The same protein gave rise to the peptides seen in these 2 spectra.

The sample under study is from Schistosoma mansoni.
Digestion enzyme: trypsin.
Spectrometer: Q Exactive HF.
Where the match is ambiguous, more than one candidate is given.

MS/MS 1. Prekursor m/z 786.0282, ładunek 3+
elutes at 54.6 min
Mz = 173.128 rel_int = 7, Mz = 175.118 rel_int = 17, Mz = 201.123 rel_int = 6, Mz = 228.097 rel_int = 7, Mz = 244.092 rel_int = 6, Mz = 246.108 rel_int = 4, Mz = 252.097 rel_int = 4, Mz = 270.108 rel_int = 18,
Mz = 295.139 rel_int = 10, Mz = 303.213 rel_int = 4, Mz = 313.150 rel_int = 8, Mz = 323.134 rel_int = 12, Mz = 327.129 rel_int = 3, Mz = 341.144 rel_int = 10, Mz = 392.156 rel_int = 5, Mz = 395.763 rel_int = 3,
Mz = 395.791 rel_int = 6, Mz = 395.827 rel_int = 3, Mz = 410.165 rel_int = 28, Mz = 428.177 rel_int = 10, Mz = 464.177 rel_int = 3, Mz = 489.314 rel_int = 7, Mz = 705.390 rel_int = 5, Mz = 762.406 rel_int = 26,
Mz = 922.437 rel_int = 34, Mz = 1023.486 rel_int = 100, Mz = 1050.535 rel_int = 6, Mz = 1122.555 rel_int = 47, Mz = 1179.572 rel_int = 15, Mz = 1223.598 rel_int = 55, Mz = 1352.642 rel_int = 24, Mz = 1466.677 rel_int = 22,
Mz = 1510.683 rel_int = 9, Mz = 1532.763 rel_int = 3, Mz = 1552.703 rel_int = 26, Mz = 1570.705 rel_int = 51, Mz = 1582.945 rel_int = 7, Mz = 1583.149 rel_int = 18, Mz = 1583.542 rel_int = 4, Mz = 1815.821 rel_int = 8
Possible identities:
#1 (pyro)-QASASLDSFNETVTC(cam)GSESVKR (99%)
Fragment annotation: 173.128 internal SL-CO, 175.118 y1, 201.123 internal SL, 228.097 internal SAS-H2O, 244.092 internal NE, 246.108 internal SAS, 252.097 b3-H2O, 270.108 b3, 303.213 y2, 313.150 a4, 323.134 b4-H2O, 341.144 b4, 410.165 b5-H2O, 428.177 b5, 464.177 internal DSFN, 489.314 y4, 705.390 y6, 762.406 y7, 922.437 y8, 1023.486 y9, 1122.555 y10, 1223.598 y11, 1352.642 y12, 1466.677 y13, 1815.821 y16

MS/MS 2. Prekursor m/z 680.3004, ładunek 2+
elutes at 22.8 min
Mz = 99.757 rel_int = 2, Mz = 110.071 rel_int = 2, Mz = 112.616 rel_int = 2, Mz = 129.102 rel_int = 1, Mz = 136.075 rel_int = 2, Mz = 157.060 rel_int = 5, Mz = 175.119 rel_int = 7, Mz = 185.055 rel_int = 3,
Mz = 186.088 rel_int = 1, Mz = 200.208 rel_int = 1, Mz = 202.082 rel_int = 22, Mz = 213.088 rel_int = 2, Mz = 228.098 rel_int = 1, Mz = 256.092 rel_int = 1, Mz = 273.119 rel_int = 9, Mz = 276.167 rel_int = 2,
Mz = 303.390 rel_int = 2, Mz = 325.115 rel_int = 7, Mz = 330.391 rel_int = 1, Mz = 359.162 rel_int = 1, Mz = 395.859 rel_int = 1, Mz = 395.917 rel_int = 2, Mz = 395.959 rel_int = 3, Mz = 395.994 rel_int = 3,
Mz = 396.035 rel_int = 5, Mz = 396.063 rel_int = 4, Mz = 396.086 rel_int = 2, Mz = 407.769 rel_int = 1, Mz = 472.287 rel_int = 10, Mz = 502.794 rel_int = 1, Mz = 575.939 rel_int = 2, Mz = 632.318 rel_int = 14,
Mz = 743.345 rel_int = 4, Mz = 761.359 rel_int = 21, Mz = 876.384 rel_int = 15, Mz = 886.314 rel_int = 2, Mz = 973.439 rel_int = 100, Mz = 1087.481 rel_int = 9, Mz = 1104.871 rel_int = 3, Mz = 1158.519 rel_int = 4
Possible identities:
#1 SNANPDEC(cam)PVTR (99%)
Fragment annotation: 175.119 y1, 185.055 b2-NH3, 186.088 internal NA, 202.082 b2, 213.088 internal PD, 256.092 b3-NH3, 273.119 b3, 276.167 y2, 472.287 y4, 632.318 y5, 743.345 y6-H2O, 761.359 y6, 876.384 y7, 973.439 y8, 1087.481 y9, 1158.519 y10

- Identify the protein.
  Mucin-5AC-like (G4VSD6).

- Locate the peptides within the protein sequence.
  SNANPDECPVTR (5-16), QASASLDSFNETVTCGSESVKR (188-209).

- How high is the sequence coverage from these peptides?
  Residue count: 34 covered of 282 total (12%).